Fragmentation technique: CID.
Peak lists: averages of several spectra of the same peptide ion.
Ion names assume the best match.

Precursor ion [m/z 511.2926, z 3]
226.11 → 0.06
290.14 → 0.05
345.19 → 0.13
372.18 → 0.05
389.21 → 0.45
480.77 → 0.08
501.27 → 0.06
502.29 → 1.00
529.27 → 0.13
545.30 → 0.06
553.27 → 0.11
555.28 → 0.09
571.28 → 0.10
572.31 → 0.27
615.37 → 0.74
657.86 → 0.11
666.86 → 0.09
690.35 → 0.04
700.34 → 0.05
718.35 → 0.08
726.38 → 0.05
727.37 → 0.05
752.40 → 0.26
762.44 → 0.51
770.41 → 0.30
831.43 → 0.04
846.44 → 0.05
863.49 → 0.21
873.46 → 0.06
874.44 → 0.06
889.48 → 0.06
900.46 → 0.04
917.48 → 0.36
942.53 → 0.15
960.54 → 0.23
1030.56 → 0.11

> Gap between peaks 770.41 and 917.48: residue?
The observed gap, 147.07, agrees with the residue mass of phenylalanine (F), 147.07.

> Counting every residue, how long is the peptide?
Number of residues: 14.

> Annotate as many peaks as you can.
226.11 internal PGA | 290.14 y2 | 372.18 y3-NH3 | 389.21 y3 | 480.77 y8 2+ | 502.29 y4 | 545.30 y9-H2O 2+ | 555.28 b6-NH3 | 571.28 internal PGAFPT | 572.31 b6 | 615.37 y5 | 657.86 y12-H2O 2+ | 666.86 y12 2+ | 752.40 b8-H2O | 762.44 y6 | 770.41 b8 | 863.49 y7 | 889.48 a9 | 917.48 b9 | 942.53 y8-H2O | 960.54 y8 | 1030.56 b10

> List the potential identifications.
- AKPGAFPTFLLVDR (near certain, 99%)